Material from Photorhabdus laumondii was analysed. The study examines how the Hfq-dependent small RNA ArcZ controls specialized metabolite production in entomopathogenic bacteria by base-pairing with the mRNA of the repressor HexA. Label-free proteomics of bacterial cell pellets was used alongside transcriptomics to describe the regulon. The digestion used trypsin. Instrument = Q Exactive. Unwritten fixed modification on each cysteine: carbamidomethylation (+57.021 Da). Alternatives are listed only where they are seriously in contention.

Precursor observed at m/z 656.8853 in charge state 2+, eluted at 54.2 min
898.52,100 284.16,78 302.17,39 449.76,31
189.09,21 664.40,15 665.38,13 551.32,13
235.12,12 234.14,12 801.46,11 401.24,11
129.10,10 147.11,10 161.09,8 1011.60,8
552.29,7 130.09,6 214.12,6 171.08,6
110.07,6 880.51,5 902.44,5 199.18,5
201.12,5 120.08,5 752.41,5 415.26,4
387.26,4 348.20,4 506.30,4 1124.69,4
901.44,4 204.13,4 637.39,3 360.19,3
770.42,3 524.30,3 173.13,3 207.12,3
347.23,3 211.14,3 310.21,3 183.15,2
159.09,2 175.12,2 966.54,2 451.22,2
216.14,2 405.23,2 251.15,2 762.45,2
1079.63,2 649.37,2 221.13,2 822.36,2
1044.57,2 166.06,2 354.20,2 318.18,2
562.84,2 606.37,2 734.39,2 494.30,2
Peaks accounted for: 110.07 -> imm. H; 120.08 -> imm. F; 129.10 -> y1-H2O; 130.09 -> y1-NH3; 147.11 -> y1; 161.09 -> a2; 171.08 -> b2-H2O; 173.13 -> int SL-CO; 183.15 -> int LP-CO; 189.09 -> b2; 201.12 -> int SL; 207.12 -> int PH-CO; 211.14 -> int LP; 216.14 -> y2-H2O; 234.14 -> y2; 235.12 -> int PH; 251.15 -> int HI; 284.16 -> b3-H2O; 302.17 -> b3; 318.18 -> int IGF; 347.23 -> y3; 348.20 -> int LPH; 387.26 -> a4; 401.24 -> y7²⁺; 405.23 -> int PHIG; 415.26 -> b4; 449.76 -> y8²⁺; 494.30 -> y4; 506.30 -> y9²⁺; 551.32 -> y5; 552.29 -> int PHIGF; 562.84 -> y10²⁺; 649.37 -> b6; 664.40 -> y6; 665.38 -> int PHIGFL; 762.45 -> b7; 801.46 -> y7; 880.51 -> y8-H2O; 898.52 -> y8; 966.54 -> b9; 1011.60 -> y9; 1079.63 -> b10; 1124.69 -> y10
Best match: TSLLPHIGFLSK (almost certain, 99%)
Precursor mass error: +0.7 ppm
Cleavages seen: 10 of 11
Organism: Photorhabdus laumondii
Neutral mass: 1311.756 Da
Residues whose order the peaks leave open: T1-S2